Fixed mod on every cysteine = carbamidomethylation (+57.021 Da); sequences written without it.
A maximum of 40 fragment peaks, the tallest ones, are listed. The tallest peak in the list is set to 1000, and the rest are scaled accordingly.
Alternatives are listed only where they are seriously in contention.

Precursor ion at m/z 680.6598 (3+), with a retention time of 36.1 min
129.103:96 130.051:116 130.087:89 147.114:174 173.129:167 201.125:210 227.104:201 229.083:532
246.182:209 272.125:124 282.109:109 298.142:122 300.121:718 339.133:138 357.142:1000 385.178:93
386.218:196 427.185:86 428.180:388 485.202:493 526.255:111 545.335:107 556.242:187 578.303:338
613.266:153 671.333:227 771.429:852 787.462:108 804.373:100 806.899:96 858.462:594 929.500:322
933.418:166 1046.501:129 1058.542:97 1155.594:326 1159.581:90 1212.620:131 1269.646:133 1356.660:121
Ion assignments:
129.103 → y1-H2O
130.087 → y1-NH3
147.114 → y1
173.129 → y3²⁺
227.104 → internal-PE
229.083 → b2
246.182 → y2
272.125 → a3
282.109 → b3-H2O
298.142 → internal-PEA
300.121 → b3
339.133 → b4-H2O
357.142 → b4
386.218 → y7²⁺
427.185 → internal-PEAE
428.180 → b5
485.202 → b6
526.255 → internal-PEAEV
545.335 → y5
556.242 → b7
578.303 → y11²⁺
613.266 → b8
771.429 → y7
806.899 → y18²⁺
858.462 → y8
929.500 → y9
1058.542 → y10
1155.594 → y11
1212.620 → y12
1269.646 → y13
1356.660 → y14
Potential peptides:
1. [Acetyl]-GEAGAGAGASGGPEASPEAEVVK	high
Precursor error: +6.5 ppm
Protein: Protein HGH1 homolog (HGH1, Q9BTY7)
Measured neutral mass: 2038.958 Da

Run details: The sample was obtained from Homo sapiens. The digest was prepared with trypsin. Fragmentation by HCD.